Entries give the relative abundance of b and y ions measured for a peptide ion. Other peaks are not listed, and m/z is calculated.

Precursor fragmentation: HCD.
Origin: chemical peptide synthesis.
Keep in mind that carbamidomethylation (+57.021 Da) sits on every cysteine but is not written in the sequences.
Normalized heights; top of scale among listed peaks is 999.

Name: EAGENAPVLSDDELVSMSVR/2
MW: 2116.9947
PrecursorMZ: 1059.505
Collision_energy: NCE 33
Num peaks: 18
175.119 154 y1
201.087 47 b2
258.108 65 b3
361.219 60 y3
572.231 86 b6
579.292 199 y5
678.360 97 y6
773.893 50 y14^2
791.444 64 y7
920.487 187 y8
1035.514 196 y9
1150.541 92 y10
1237.573 489 y11
1350.657 307 y12
1449.725 56 y13
1546.778 999 y14
1617.815 82 y15
1731.858 53 y16

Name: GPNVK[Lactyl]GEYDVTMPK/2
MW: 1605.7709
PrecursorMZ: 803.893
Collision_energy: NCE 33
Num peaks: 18
147.113 271 y1
155.081 183 b2
244.166 999 y2
269.124 545 b3
368.193 374 b4
375.206 233 y3
476.254 249 y4
568.309 227 b5
575.322 206 y5
620.300 49 y10^2
690.349 35 y6
775.382 72 y13^2
853.412 176 y7
982.455 81 y8
1039.476 977 y9
1239.593 703 y10
1338.661 137 y11
1452.704 125 y12

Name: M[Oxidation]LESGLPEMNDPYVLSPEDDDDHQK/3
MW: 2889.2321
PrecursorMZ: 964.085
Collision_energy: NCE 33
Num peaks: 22
147.113 156 y1
261.127 752 b2
275.171 97 y2
390.169 450 b3
412.230 397 y3
527.257 247 y4
534.223 188 b5
549.720 388 y9^2
593.236 140 y10^2
642.284 140 y5
647.307 414 b6
757.311 189 y6
829.371 128 y14^2
872.338 152 y7
1001.381 94 y8
1098.433 926 y9
1122.474 117 y19^2
1185.465 999 y10
1233.513 210 b11
1298.550 567 y11
1397.618 154 y12
1657.734 253 y14